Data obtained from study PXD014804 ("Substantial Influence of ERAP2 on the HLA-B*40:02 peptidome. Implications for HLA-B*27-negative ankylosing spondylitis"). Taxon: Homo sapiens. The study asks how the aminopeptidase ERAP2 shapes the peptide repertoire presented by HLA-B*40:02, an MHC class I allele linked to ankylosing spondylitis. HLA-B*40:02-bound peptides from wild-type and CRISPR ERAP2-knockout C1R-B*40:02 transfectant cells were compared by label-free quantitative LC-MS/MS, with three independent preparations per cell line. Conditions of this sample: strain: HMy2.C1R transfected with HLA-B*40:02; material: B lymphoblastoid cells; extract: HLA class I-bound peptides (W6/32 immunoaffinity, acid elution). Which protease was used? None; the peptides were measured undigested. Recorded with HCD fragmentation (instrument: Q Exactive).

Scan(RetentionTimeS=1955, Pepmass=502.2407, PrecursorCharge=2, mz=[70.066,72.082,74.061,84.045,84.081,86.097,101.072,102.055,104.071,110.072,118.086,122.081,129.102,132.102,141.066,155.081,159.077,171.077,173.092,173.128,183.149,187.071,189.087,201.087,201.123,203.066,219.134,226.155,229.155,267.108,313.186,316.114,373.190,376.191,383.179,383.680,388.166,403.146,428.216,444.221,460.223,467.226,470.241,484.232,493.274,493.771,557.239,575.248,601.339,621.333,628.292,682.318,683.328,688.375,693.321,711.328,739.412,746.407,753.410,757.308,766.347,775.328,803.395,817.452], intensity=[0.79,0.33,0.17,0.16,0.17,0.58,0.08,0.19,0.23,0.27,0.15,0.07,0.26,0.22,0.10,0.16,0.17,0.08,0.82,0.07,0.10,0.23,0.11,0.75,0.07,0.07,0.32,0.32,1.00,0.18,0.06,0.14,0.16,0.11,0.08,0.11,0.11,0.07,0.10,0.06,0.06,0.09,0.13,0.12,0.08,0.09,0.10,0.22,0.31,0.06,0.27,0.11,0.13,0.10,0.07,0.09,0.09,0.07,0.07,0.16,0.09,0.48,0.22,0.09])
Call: AEDSPKM(ox)PL (confident, 99%)
Elemental formula: C42H70N10O16S; Intensity explained: 60%; From protein: E3 ubiquitin-protein ligase RNF213 (RNF213, Q63HN8); Protein positions: 2849-2857; Protein's organism: Homo sapiens; Precursor neutral mass: 1002.467 Da; Residues the ladder does not order: A1-E2, P5-K6
Peak labels: 70.066 = imm P | 84.045 = imm E-H2O | 84.081 = imm K-NH3 | 86.097 = imm L/I | 102.055 = imm E | 132.102 = y1 | 173.092 = a2 | 201.087 = b2 | 203.066 = internal DS | 226.155 = internal PK | 229.155 = y2 | 313.186 = internal SPK | 316.114 = b3 | 373.190 = internal PKM(ox) | 376.191 = y3 | 388.166 = b7²⁺ | 403.146 = b4 | 428.216 = internal DSPK | 460.223 = internal SPKM(ox) | 470.241 = prec-CH4SO²⁺ | 601.339 = y5 | 628.292 = b6 | 688.375 = y6 | 711.328 = b7-CH4SO | 775.328 = b7 | 803.395 = y7